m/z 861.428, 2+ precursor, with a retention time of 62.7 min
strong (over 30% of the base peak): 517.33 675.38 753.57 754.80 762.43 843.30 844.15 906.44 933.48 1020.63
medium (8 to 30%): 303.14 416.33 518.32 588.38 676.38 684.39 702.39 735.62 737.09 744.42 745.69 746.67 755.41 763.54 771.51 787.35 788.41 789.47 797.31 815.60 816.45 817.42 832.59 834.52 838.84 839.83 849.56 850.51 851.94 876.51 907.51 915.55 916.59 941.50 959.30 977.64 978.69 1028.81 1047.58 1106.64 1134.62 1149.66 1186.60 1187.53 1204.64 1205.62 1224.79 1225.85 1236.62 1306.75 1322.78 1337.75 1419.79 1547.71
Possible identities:
1. VVWTSESGSNSATLQR	firm, 99%
Molecular formula: C72H116N22O27; Calculated monoisotopic mass: 1720.8380 Da; Intensity explained: 45%; Bonds covered: 13 of 15; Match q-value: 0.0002; Precursor neutral mass: 1720.841 Da
Interpreted peaks: 303.14 y2; 416.33 y3; 517.33 y4; 588.38 y5; 675.38 y6; 876.51 y8; 933.48 y9; 1020.63 y10; 1149.66 y11; 1236.62 y12; 1337.75 y13; 762.43 y14++; 702.39 b6; 1047.58 b10; 1134.62 b11; 1205.62 b12; 1306.75 b13; 1419.79 b14; 1547.71 b15; 753.57 y14-H2O++; 684.39 b6-H2O; 771.51 b7-H2O or y7-H2O; 789.47 y7 or b7; 915.55 y9-H2O or b9-H2O; 518.32 y4 M+1; 676.38 y6 M+1

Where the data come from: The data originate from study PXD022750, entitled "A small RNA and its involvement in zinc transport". The sample was taken from Haloferax volcanii. Experimental condition: strain: H66; genotype: wild type; material: cells; extract: cytosolic fraction; medium: Hv-Ca medium with uracil; time: exponential phase (OD650 0.6-0.74). Protease used: trypsin. Peptides were fragmented with CID and the spectra were recorded on LTQ Orbitrap Velos. Fragment tolerance: 0.5 m/z.